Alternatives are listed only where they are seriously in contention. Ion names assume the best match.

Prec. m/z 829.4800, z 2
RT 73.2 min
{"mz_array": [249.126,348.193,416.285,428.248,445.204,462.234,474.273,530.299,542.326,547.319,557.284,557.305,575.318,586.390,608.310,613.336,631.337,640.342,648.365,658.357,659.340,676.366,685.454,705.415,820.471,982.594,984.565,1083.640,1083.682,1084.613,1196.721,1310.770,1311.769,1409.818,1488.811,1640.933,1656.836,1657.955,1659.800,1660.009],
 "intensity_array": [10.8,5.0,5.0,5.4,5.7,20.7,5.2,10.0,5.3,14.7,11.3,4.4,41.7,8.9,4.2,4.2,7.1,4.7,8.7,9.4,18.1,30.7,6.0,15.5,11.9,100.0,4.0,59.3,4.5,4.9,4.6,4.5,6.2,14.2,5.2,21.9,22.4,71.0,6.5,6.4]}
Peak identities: b2 at 249.126, b3 at 348.193, y4 at 416.285, internal-VNIT at 428.248, b4-NH3 at 445.204, b4 at 462.234, internal-FVNI at 474.273, y11²⁺ at 542.326, a5 at 547.319, b5-H2O at 557.305, b5 at 575.318, y6 at 586.390, b6-H2O at 658.357, b6-NH3 at 659.340, b6 at 676.366, y7 at 685.454, y14²⁺ at 705.415, precursor-H2O²⁺ at 820.471, y10 at 982.594, y11 at 1083.640, y12 at 1196.721, y13 at 1310.770, y13 isotope at 1311.769, y14 at 1409.818, precursor at 1657.955
Candidates:
1. TFVNITPAEVGILVGK (99%)
PTMs: none | Calculated monoisotopic mass: 1656.9451 Da | Explained intensity: 79% | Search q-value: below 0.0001 | Order not shown by the fragments: T1-F2, P7-E9, G11-I12, L13-K16

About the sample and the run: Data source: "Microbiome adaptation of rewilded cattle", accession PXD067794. This sample is of Bos taurus origin. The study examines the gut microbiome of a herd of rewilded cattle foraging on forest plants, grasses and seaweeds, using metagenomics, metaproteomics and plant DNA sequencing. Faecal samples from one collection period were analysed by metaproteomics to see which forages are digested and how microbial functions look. Conditions of this sample: material: feces; setting: rewilded free-ranging herd, forest and coastal foraging; extract: microbial cell protein, in-gel tryptic digest. Cleaved with trypsin. Data acquired on timsTOF Pro.